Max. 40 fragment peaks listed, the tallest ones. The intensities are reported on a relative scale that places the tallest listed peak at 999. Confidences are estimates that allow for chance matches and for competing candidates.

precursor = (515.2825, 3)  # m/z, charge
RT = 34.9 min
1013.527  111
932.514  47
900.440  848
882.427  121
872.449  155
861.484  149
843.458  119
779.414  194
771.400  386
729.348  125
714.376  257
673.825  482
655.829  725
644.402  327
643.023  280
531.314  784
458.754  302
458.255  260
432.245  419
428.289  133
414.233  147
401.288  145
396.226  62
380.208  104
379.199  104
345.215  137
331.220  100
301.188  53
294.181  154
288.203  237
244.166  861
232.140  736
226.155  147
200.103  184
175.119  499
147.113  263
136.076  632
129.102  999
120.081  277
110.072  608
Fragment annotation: 147.113: y1 +K | 244.166: y2 +P | 345.215: y3 +T | 432.245: y4 +S | 531.314: y5 +V | 644.402: y6 +I | 714.376: b6 | 771.400: b7 +G | 900.440: b8 +E | 1013.527: b9 +I | 129.102: y1-H2O | 226.155: y2-H2O | 414.233: y4-H2O | 882.427: b8-H2O | 872.449: a8
Best candidate: LIRSEDGEIVSTPK
Reliability: firm, 99%
Other contenders: none
Explained intensity: 47% | Cleavages seen: 8 of 13 | Protein: Nuclear pore complex protein Nup160 (Nup160, Q9Z0W3) | Position in protein: 912-925 | Precursor neutral mass: 1542.826 Da

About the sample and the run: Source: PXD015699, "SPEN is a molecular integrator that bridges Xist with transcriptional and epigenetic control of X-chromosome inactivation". The specimen is from Mus musculus. Conditions of this sample: material: nuclear extract; extract: GFP-trap immunoprecipitate. The digest was prepared with trypsin. Instrument: Q Exactive HF-X, HCD.